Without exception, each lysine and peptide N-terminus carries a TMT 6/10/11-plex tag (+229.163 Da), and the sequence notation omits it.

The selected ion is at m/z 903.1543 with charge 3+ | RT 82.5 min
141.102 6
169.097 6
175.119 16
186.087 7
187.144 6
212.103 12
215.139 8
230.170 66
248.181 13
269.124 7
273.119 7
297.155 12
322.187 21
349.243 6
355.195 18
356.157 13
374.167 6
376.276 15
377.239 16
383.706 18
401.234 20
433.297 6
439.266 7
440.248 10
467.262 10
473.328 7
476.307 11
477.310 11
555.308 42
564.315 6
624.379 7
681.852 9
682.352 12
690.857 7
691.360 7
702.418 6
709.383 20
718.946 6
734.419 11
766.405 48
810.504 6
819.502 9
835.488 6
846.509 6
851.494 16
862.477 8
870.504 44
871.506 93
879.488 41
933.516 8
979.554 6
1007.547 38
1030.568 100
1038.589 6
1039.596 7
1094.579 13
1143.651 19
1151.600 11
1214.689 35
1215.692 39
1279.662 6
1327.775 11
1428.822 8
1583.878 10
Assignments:
- 175.119: y1
- 322.187: y2
- 564.315: y4
- 734.419: y6
- 862.477: y7
- 933.516: y8
- 467.262: y8^2
- 1030.568: y9
- 1143.651: y10
- 1214.689: y11
- 1327.775: y12
- 1428.822: y13
- 401.234: b3
- 555.308: b5
- 709.383: b7
- 766.405: b8
- 879.488: b9
- 1007.547: b10
- 1094.579: b11
- 1151.600: b12
- 1279.662: b13
- 851.494: a9
- 979.554: a10
- 141.102: int PA-CO
- 169.097: int PA
- 186.087: int GQ
- 187.144: int TI-CO
- 212.103: int GGP
- 215.139: int TI
- 269.124: int GGPG
- 273.119: int QSG
- 297.155: int PAQ
- 374.167: int SGQT
- 230.170: tag ion
- 1215.692: y11 isotope
Hits: {"GGGPGPGGLQSGQTIALPAQGLIEFR": "99%"}
Mods: only the fixed ones
Elemental formula: C117[13C]4H196N33[15N]O36
Calculated mass: 2706.4656 Da
Matched intensity: 64%
Bond coverage: 19 of 25
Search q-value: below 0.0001
Residues whose order the peaks leave open: G1-G3, P4-G5, P6-G7, G21-L22, I23-E24

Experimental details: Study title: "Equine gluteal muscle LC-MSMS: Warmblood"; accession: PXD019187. The sample comes from Equus caballus. Sample conditions: strain: Warmblood; material: gluteus medius muscle; mixed groups: myofibrillar myopathy and control horses in one TMT10 set; extract: RIPA buffer protein extract, tryptic peptides. Enzyme used for proteolysis: trypsin. MS used: Q Exactive HF.